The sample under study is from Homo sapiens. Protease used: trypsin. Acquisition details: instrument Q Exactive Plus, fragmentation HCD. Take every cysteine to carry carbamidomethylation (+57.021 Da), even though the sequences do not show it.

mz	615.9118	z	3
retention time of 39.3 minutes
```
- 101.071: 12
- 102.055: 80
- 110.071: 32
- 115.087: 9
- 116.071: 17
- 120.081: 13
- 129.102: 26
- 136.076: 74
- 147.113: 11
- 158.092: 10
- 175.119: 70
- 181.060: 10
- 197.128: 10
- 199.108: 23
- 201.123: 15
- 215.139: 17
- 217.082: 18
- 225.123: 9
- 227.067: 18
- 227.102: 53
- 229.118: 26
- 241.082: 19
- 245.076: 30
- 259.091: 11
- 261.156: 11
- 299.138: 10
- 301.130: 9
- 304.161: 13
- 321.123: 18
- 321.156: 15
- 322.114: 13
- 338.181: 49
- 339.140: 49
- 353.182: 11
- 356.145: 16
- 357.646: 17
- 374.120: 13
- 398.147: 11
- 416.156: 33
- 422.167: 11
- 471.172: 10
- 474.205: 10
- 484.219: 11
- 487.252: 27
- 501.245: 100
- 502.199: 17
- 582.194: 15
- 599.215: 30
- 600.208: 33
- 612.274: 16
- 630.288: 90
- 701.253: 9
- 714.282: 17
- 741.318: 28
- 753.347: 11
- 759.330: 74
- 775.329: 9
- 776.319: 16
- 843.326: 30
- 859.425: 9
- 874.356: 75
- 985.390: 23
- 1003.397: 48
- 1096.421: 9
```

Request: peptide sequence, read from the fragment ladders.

The precursor, m/z 615.9118 with charge state 3+, has neutral mass 1844.714 Da.

y series, C-terminal residue first, counted from water plus a proton (19.018):
y1 175.119: +156.101 = R
y2 338.181: +163.062 = Y
y3 501.245: +163.064 = Y
y4 630.288: +129.043 = E
y5 759.330: +129.042 = E
y6 874.356: +115.026 = D
y7 1003.397: +129.041 = E
Subtracting the last y ion from MH+: 842.32 = residues not identified by this step

The b series goes from the N-terminus, and its starting value is a proton (1.007):
b 339.140: +338.133 = residues not identified by this step
b 502.199: +163.059 = Y
b 714.282: +212.083 = perhaps D + P (order unknown)
b 843.326: +129.044 = E

So far the sequence reads <338.133>Y<212.083>EEDEEYYR, with masses in place of the unread parts.

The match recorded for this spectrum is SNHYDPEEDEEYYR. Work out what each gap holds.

SNH weighs 338.134, for the gap of 338.133.
DP weighs 212.080, for the gap of 212.083.
Total: 1844.713 Da calculated, 1844.714 Da from the precursor.

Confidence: 99%
Annotation: {"imm(E)": 102.055, "imm(H)": 110.071, "imm(Y)": 136.076, "y1-NH3+": 158.092, "y1+": 175.119, "int. PE-CO": 199.108, "int. ED-CO": 217.082, "int. ED-H2O": 227.067, "int. PE": 227.102, "int. EE-H2O": 241.082, "int. ED": 245.076, "int. EE": 259.091, "int. HY": 301.130, "y2-NH3+": 321.156, "b3-NH3+": 322.114, "y2+": 338.181, "b3+": 339.140, "int. PEE": 356.145, "b6++": 357.646, "int. EED": 374.120, "int. HYD": 416.156, "b7++": 422.167, "int. DPEE": 471.172, "a4+": 474.205, "y3-NH3+": 484.219, "y3+": 501.245, "b4+": 502.199, "b5-H2O+": 599.215, "b5-NH3+": 600.208, "y4-H2O+": 612.274, "y4+": 630.288, "b6+": 714.282, "y5-H2O+": 741.318, "y5+": 759.330, "b7+": 843.326, "y6+": 874.356, "y7-H2O+": 985.390, "y7+": 1003.397}